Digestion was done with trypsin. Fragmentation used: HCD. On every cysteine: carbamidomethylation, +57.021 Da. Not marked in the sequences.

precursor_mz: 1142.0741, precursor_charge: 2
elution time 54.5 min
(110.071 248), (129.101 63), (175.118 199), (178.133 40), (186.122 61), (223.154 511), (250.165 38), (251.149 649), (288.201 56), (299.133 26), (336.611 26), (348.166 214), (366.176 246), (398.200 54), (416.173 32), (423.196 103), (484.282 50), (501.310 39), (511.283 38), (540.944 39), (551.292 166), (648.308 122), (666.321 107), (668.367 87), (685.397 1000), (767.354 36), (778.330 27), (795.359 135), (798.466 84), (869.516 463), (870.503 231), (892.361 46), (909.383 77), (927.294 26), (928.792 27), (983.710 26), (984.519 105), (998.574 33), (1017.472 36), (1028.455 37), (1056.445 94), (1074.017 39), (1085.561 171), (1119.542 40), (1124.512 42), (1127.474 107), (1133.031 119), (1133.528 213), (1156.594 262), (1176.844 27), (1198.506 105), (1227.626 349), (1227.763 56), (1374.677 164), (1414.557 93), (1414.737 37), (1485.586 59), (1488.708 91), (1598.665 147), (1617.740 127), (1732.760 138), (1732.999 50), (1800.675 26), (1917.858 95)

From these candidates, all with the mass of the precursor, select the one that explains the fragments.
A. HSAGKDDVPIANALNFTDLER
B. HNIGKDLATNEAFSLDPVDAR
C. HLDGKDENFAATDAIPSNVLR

The answer is C, HLDGKDENFAATDAIPSNVLR. For the b and y ions, the match counts are 1 for A, 1 for B and 11 for C.

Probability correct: 0.99
Interpreted peaks: 685.397: y6, 251.149: b2, 223.154: a2, 869.516: y8, 110.071: immonium H, 366.176: b3, 348.166: b3-H2O, 175.118: y1, 551.292: b5, 795.359: b7, 648.308: b6-H2O, 666.321: b6, 423.196: b4, 668.367: y6-NH3, 186.122: internal GK, 288.201: y2, 398.200: internal PSNV, 484.282: y4-NH3, 501.310: y4, 511.283: internal PSNVL, 416.173: internal DGKD, 778.330: b7-NH3, 299.133: internal PSN